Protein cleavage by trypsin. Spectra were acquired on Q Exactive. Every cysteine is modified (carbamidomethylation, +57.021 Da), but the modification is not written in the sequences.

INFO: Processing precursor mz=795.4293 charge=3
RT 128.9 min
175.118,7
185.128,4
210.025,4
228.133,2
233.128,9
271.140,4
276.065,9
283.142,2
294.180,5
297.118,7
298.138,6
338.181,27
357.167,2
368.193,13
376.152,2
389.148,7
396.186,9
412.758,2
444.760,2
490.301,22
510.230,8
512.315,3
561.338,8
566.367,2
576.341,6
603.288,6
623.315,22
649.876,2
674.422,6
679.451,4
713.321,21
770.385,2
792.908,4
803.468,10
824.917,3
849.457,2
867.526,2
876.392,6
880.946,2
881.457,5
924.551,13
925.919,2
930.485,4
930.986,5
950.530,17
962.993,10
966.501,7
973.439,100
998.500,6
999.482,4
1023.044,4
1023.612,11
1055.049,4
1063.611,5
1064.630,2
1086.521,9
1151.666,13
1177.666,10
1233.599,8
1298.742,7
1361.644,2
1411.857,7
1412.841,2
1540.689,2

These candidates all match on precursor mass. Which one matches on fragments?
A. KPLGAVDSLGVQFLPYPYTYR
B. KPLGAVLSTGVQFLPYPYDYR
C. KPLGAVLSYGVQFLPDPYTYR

B, that is, KPLGAVLSTGVQFLPYPYDYR. Tally of matched b and y ions: 3 for A, 19 for B and 4 for C.

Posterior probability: 0.99
Peak labels: y1 175.118, y2 338.181, y5 713.321, y5^2+ 357.167, y6 876.392, y7 973.439, y8 1086.521, y9 1233.599, y10 1361.644, b6 566.367, b7 679.451, b9 867.526, b10 924.551, b11 1023.612, b11^2+ 512.315, b12 1151.666, b12^2+ 576.341, b13 1298.742, b13^2+ 649.876, int. VQ 228.133, int. PYD 376.152